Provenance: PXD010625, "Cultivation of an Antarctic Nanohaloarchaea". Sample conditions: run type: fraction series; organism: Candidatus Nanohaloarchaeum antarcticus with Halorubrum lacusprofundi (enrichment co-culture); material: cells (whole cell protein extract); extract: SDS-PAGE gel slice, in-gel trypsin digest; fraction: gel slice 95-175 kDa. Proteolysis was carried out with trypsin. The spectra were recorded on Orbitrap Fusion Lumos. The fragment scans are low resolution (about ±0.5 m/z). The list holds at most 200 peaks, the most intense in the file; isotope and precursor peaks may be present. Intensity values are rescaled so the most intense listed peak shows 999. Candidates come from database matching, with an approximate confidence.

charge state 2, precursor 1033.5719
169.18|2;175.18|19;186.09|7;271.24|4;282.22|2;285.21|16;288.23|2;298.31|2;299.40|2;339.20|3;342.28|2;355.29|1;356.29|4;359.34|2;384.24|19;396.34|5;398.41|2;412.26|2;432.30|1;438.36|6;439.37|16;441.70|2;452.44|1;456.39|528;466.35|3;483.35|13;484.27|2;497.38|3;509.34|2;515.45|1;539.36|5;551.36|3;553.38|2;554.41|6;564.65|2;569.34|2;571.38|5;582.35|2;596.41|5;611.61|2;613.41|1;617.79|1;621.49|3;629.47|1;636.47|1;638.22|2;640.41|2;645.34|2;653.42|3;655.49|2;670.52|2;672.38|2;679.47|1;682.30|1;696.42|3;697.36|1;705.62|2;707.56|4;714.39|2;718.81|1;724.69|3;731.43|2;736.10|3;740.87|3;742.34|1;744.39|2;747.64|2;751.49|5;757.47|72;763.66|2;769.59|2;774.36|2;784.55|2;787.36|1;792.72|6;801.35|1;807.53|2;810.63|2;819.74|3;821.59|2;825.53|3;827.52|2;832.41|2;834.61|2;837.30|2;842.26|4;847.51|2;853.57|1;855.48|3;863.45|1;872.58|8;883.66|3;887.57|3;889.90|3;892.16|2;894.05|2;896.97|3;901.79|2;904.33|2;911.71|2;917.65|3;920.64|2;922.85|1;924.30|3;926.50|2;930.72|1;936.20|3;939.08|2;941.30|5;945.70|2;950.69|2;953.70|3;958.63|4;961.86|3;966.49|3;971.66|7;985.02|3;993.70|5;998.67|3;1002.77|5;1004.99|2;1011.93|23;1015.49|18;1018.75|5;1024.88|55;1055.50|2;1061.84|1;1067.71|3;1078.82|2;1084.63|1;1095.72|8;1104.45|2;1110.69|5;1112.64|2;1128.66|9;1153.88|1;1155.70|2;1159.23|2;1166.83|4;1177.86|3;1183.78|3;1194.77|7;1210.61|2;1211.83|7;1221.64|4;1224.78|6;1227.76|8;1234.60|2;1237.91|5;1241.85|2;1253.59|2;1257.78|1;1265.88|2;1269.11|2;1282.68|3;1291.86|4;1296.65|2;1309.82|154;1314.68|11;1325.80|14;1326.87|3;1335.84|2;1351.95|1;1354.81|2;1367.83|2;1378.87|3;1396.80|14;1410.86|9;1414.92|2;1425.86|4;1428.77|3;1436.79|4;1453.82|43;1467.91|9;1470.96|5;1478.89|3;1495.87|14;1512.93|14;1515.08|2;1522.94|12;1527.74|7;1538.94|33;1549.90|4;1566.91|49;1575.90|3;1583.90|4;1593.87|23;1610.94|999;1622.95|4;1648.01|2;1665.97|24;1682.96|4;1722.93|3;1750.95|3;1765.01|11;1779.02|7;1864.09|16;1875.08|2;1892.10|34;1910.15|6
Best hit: GQVVVIGATNRVDSVDPALR
Posterior probability: 90%
Alternative assignments: none in contention
Modified residues: none
Mass error: +0.6 ppm
Bond coverage: 3 of 19
Interpreted peaks:
y4 456.39
y7 757.47
prec-H2O++ 1024.88
b13 1309.82
y14-NH3 1453.82
y15-NH3 1566.91
b16-NH3 1593.87
b16 1610.94
y16-NH3 1665.97
b19 1892.10